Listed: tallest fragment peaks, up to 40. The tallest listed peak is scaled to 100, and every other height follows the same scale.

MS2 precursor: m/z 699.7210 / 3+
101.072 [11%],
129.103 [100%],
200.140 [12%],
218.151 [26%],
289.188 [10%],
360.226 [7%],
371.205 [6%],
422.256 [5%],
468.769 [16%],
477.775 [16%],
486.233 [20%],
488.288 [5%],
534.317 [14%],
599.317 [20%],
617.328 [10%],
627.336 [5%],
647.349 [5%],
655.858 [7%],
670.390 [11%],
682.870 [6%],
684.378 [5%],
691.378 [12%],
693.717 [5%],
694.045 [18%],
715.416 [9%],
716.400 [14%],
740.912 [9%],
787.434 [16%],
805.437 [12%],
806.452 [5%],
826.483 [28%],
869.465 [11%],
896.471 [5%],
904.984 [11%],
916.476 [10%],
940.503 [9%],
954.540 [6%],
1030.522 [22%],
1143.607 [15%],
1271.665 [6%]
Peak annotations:
101.072	immonium Q
200.140	y2-H2O
218.151	y2
289.188	y3
360.226	y4
371.205	b3
468.769	b8-H2O²⁺
477.775	b8²⁺
486.233	b4
488.288	y5
534.317	b9²⁺
599.317	b5
617.328	y6
627.336	y12-H2O²⁺
647.349	b11-NH3²⁺
655.858	b11²⁺
682.870	b12-NH3²⁺
691.378	b12²⁺
693.717	p-H2O³⁺
694.045	p-NH3³⁺
716.400	y7
740.912	b13²⁺
787.434	y8
805.437	b14²⁺
826.483	b7
869.465	b15²⁺
896.471	b16-NH3²⁺
904.984	b16²⁺
916.476	y9
940.503	b17²⁺
954.540	b8
1030.522	y10
1143.607	y11
1271.665	y12
Call: RVDDLVKQLNEAVEQAAKA - high, 99%
PTMs: none; Error: +8.9 ppm; Intensity explained: 75%; Bonds covered: 14 of 18; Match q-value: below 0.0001; Source protein: Prismane_assoc: hybrid cluster protein-associated redox disulfide domain (DEACI_0214, A0A8S0WHT9); Protein positions: 50-68; Measured neutral mass: 2096.141 Da

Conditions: Biological source: Acididesulfobacillus acetoxydans. The sample: strain: DSM 29876; material: cells; medium: anoxic basal medium with glycerol and yeast extract; time: mid-exponential phase; treatment: sulfate as electron acceptor (20 mM sulfate). The enzyme used for digestion was trypsin. Instrument: Orbitrap Exploris 480; fragmentation: HCD.